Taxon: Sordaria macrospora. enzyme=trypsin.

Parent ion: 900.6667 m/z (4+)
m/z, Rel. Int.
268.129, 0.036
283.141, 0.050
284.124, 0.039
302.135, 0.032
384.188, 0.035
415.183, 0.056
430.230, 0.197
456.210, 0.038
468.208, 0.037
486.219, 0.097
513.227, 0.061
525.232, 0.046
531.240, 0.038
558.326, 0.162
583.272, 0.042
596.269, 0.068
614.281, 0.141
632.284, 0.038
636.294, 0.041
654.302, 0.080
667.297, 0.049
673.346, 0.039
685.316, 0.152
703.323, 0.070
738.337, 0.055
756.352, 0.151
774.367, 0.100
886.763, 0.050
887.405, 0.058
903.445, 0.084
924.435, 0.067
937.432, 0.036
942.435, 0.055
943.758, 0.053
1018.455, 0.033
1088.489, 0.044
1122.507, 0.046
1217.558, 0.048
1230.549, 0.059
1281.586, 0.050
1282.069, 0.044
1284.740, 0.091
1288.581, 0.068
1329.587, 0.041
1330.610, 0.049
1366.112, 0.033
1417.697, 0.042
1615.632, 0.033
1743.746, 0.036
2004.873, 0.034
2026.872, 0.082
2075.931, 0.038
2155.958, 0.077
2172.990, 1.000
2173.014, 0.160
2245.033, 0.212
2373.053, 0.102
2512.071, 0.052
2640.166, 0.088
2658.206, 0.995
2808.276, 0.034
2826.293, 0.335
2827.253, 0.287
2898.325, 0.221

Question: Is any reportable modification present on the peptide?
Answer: No, none to report.

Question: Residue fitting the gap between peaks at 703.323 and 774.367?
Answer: Subtraction gives 71.044, which matches the residue mass of alanine (A) (71.037).

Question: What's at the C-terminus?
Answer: K (lysine).

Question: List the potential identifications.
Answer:
- AASATETAAPAPTSEAPAEQESDKAAQDTEDKPADK, probability 0.99

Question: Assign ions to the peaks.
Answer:
b4-18	283.141
int PAD	284.124
int ATE	302.135
b5-18	384.188
int PTSE	415.183
y4	430.230
int PTSEA	486.219
b6-18	513.227
b6	531.240
y5	558.326
y16^3	583.272
b7-18	614.281
b7	632.284
y12-17^2	636.294
y6	673.346
b8-18	685.316
b8	703.323
b9-18	756.352
b9	774.367
y8	903.445
b11-18	924.435
b11	942.435
y9	1018.455
y21^2	1122.507
y11	1217.558
y23^2	1230.549
y12	1288.581
y25^2	1329.587
y18	2004.873
y19	2075.931
y20-17	2155.958
y20	2172.990
y22	2373.053
y25-18	2640.166
y25	2658.206
y27-18	2808.276
y27	2826.293

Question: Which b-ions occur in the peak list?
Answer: b6, b7, b8, b9 and b11.